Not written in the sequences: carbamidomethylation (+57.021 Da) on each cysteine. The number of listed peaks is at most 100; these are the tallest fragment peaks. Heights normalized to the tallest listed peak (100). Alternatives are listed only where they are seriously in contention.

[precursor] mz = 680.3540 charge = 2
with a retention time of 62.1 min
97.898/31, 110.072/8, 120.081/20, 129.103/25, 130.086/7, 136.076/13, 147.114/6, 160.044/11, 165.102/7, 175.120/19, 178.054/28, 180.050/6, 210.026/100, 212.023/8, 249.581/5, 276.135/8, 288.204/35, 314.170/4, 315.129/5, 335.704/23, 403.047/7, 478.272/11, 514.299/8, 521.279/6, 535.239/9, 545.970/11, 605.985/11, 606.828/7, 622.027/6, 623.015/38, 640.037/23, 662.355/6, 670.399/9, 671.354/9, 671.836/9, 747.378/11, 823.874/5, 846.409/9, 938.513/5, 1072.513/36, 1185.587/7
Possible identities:
- FQEAVDRPEIR (prob. 0.99)
Calculated monoisotopic mass: 1358.6943 Da
Error: -0.6 ppm
Intensity explained: 35%
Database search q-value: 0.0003
Fragment ions: y1 (175.120), y2 (288.204), y4 (514.299), y5 (670.399), y5++ (335.704), y8++ (478.272), y10++ (606.828), b2 (276.135), b7 (846.409), b9 (1072.513), b10 (1185.587), y8-NH3 (938.513), parent-H2O++ (671.354), parent-NH3++ (671.836), imm F (120.081)

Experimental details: Origin (species): Arabidopsis thaliana. Co-immunoprecipitation with tagged NEXT complex subunits (ZCCHC8A, ZCCHC8B, RBM7) and SERRATE from Arabidopsis flowers was used to identify interaction partners, compared with control IPs in wild-type Col-0. The study tests whether SERRATE recruits the nuclear exosome targeting complex to degrade primary miRNA precursors. The peptides come from proteins digested with trypsin. What were the spectra measured on? Q Exactive.